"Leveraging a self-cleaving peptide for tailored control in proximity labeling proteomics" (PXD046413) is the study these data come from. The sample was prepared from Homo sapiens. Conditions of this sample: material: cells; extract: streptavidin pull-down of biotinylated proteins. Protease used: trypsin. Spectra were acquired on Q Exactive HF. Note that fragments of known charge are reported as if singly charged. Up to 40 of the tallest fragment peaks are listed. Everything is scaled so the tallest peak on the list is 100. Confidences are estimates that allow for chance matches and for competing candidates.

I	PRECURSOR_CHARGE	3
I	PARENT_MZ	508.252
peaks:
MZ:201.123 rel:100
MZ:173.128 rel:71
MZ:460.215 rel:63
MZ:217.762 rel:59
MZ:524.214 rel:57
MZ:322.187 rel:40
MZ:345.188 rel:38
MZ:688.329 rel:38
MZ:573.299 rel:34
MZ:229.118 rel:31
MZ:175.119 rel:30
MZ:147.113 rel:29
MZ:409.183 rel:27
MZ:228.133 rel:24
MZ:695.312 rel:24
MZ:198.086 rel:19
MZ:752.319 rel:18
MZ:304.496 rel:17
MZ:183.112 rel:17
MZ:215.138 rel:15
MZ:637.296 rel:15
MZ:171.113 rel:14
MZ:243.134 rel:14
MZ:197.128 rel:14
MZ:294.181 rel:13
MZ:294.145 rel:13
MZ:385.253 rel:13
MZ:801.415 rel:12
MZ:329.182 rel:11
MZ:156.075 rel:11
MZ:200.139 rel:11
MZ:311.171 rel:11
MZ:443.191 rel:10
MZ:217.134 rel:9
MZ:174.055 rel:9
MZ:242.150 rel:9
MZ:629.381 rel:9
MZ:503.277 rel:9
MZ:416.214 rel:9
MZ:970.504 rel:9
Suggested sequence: TVQSLEIDLDSM(ox)R (confidence 99%)
Formula: C62H107N17O25S
Calculated monoisotopic mass: 1521.7345 Da
Explained intensity: 55%
Backbone bonds with an ion: 8 of 12
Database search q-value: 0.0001
From protein: Keratin, type I cytoskeletal 18 (KRT18, P05783)
Location: 302-314
Residues whose order the peaks leave open: T1-V2, L5-I7, S11-M12
Peak assignments: 173.128 a2, 175.119 y1, 183.112 b2-H2O, 201.123 b2, 311.171 b3-H2O, 329.182 b3, 345.188 y3-CH4SO, 409.183 y3, 416.214 b4, 460.215 y4-CH4SO, 524.214 y4, 573.299 y5-CH4SO, 637.296 y5, 688.329 y6-CH4SO, 752.319 y6